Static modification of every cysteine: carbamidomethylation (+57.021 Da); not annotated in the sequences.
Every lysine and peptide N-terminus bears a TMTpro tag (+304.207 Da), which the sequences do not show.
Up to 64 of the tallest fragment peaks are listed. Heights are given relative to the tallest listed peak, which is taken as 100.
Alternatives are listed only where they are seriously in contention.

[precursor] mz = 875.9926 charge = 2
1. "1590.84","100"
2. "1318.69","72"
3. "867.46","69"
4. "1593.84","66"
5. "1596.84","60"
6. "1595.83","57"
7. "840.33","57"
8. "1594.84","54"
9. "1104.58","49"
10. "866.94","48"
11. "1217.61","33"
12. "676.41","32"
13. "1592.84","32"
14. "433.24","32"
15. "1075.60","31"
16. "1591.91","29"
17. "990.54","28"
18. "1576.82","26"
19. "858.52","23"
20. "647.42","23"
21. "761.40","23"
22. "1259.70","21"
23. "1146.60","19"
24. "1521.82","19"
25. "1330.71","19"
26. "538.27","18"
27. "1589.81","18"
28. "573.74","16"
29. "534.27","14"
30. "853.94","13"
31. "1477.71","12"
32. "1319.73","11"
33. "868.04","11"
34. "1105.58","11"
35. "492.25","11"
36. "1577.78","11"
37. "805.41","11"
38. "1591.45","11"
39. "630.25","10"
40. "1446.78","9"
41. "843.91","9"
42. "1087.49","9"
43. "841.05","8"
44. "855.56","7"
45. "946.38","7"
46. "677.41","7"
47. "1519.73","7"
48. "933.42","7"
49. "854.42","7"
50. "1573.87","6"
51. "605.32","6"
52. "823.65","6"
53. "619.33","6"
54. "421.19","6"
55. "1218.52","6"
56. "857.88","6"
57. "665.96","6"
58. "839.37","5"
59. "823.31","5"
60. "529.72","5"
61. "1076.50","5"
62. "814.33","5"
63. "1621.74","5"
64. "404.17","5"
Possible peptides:
  QTLNGQEALAFVR | 99%
Elemental formula: C71[13C]7H128N20[15N]2O23 | Monoisotopic mass: 1749.9698 Da | Error: +0.5 ppm | Matched intensity: 46% | Bonds covered: 12 of 12 | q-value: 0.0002 | Protein: Cell envelope-associated transcriptional attenuator LytR-CpsA-Psr (KY5_3213, A0A291Q945) | Residues: 326-338 | Neutral mass: 1749.971 Da
Fragment annotation:
1. "1590.84","100" <?>
2. "1318.69","72" <y12>
3. "867.46","69" <precursor-H2O(2+)>
4. "1593.84","66" <?>
5. "1596.84","60" <?>
6. "1595.83","57" <?>
7. "840.33","57" <?>
8. "1594.84","54" <?>
9. "1104.58","49" <y10>
10. "866.94","48" <?>
11. "1217.61","33" <y11>
12. "676.41","32" <y6>
13. "1592.84","32" <?>
14. "433.24","32" <b1>
15. "1075.60","31" <b7>
16. "1591.91","29" <?>
17. "990.54","28" <y9>
18. "1576.82","26" <b12>
19. "858.52","23" <?>
20. "647.42","23" <b3>
21. "761.40","23" <b4>
22. "1259.70","21" <b9>
23. "1146.60","19" <b8>
24. "1521.82","19" <?>
25. "1330.71","19" <b10>
26. "538.27","18" <?>
27. "1589.81","18" <?>
28. "573.74","16" <?>
29. "534.27","14" <b2>
30. "853.94","13" <?>
31. "1477.71","12" <b11>
32. "1319.73","11" <y12 13C>
33. "868.04","11" <?>
34. "1105.58","11" <y10 13C>
35. "492.25","11" <y4>
36. "1577.78","11" <b12 13C>
37. "805.41","11" <y7>
38. "1591.45","11" <?>
39. "630.25","10" <b3-NH3>
40. "1446.78","9" <?>
41. "843.91","9" <?>
42. "1087.49","9" <y10-NH3>
43. "841.05","8" <?>
44. "855.56","7" <?>
45. "946.38","7" <b6>
46. "677.41","7" <y6 13C>
47. "1519.73","7" <?>
48. "933.42","7" <y8>
49. "854.42","7" <?>
50. "1573.87","6" <?>
51. "605.32","6" <y5>
52. "823.65","6" <?>
53. "619.33","6" <a3>
54. "421.19","6" <y3>
55. "1218.52","6" <y11 13C>
56. "857.88","6" <?>
57. "665.96","6" <?>
58. "839.37","5" <?>
59. "823.31","5" <?>
60. "529.72","5" <?>
61. "1076.50","5" <b7 13C>
62. "814.33","5" <?>
63. "1621.74","5" <?>
64. "404.17","5" <y3-NH3>

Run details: The sample originates from Streptomyces formicae. Proteins were proteolysed with trypsin. The instrument was Orbitrap Eclipse, and the fragmentation method was CID. Fragments were measured at unit resolution, so match them within 0.5 m/z.